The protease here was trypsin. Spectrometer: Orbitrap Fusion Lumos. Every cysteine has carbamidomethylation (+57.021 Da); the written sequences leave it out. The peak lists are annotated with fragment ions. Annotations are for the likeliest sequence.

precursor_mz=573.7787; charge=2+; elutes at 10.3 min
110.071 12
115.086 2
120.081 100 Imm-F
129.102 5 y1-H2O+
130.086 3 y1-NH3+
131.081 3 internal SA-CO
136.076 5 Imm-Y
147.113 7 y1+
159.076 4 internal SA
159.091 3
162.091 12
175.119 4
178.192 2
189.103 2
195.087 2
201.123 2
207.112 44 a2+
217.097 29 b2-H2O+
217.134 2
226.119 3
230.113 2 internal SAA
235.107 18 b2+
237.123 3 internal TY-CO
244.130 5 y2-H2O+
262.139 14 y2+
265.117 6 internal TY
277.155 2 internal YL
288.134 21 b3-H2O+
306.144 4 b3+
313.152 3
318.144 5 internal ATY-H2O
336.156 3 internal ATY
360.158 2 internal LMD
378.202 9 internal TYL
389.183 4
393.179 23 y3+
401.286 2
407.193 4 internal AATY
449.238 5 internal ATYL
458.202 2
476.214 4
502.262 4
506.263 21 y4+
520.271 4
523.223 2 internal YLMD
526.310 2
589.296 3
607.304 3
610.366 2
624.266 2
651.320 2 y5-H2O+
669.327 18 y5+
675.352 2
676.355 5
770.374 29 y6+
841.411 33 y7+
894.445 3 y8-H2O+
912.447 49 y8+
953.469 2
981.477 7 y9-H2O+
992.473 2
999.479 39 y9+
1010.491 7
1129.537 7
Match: FSAATYLMDK
Certainty: 99%
Next best: n/a
Modified residues: none
Precursor mass error: +0.1 ppm
Bonds covered: 9 of 9
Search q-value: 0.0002
Observed mass: 1145.543 Da
Order taken from the database: none